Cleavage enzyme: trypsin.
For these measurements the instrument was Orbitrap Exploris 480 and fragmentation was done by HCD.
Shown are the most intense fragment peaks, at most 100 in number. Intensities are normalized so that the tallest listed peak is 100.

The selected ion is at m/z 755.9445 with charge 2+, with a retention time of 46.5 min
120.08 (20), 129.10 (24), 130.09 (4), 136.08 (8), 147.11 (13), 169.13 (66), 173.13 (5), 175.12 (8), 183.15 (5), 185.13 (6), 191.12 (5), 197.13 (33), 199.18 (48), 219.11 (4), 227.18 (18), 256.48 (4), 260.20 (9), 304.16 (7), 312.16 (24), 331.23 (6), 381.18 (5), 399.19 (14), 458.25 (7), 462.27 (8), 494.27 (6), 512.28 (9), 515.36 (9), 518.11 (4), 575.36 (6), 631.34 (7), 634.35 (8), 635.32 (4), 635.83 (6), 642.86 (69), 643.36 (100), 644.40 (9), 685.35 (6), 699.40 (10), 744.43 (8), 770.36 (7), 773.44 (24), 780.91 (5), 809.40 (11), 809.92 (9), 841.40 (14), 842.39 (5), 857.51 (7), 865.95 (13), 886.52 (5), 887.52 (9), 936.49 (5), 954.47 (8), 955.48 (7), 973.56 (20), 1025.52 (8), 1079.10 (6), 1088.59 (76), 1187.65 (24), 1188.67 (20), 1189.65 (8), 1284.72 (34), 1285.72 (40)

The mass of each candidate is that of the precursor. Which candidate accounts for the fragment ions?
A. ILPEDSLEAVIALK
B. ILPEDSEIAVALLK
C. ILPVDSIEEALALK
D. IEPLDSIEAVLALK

ILPVDSIEEALALK, choice C. A count of matched b and y ions gives 8 for A, 7 for B, 14 for C and 4 for D.

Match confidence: 99%
Annotation:
  129.10 y1-H2O
  130.09 y1-NH3
  147.11 y1
  199.18 a2
  227.18 b2
  260.20 y2
  331.23 y3
  399.19 int PVDS
  515.36 y5
  634.35 y12-NH3^2+
  642.86 y12^2+
  643.36 y12^2+ M+1
  644.40 y6
  699.40 y13^2+
  773.44 y7
  886.52 y8
  973.56 y9
  1088.59 y10
  1187.65 y11
  1284.72 y12
  1285.72 y12 M+1